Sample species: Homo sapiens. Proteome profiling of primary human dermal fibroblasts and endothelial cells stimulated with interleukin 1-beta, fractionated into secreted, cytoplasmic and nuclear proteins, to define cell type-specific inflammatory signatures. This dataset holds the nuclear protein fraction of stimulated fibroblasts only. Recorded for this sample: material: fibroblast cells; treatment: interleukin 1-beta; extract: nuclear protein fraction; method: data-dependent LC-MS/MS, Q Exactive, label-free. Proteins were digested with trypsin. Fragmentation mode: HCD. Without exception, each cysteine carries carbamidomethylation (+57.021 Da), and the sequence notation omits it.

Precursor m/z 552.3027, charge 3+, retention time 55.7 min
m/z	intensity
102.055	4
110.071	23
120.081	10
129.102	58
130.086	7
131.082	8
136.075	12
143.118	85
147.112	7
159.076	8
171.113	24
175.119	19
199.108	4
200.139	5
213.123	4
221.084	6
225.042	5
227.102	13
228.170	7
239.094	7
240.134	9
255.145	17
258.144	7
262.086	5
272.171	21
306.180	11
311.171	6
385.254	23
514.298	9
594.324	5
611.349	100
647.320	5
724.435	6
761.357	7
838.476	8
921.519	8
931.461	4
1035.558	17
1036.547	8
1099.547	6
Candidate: AVSAVKNM(ox)NLPEIPR
Posterior probability: 99%
Next best: none
Modifications: oxidation on M8
Molecular formula: C71H123N21O22S
Calculated monoisotopic mass: 1653.8872 Da
Precursor mass error: -0.6 ppm
Bonds covered: 10 of 14
Species: Homo sapiens
Observed mass: 1653.886 Da
Order taken from the database: A1-V2, A4-K6, N7-M8
Peak assignments:
- imm E, 102.055
- internal-SA-CO, 131.082
- a2, 143.118
- internal-SA, 159.076
- b2, 171.113
- y1, 175.119
- internal-PE-CO, 199.108
- internal-PE, 227.102
- internal-VK, 228.170
- b3-H2O, 240.134
- y2-NH3, 255.145
- b3, 258.144
- internal-NM(ox), 262.086
- y2, 272.171
- y5++, 306.180
- b4-H2O, 311.171
- y3, 385.254
- y4, 514.298
- y5-NH3, 594.324
- y5, 611.349
- y6, 724.435
- y7, 838.476
- y8-CH4SO, 921.519
- b9, 931.461
- y9-CH4SO, 1035.558
- y9, 1099.547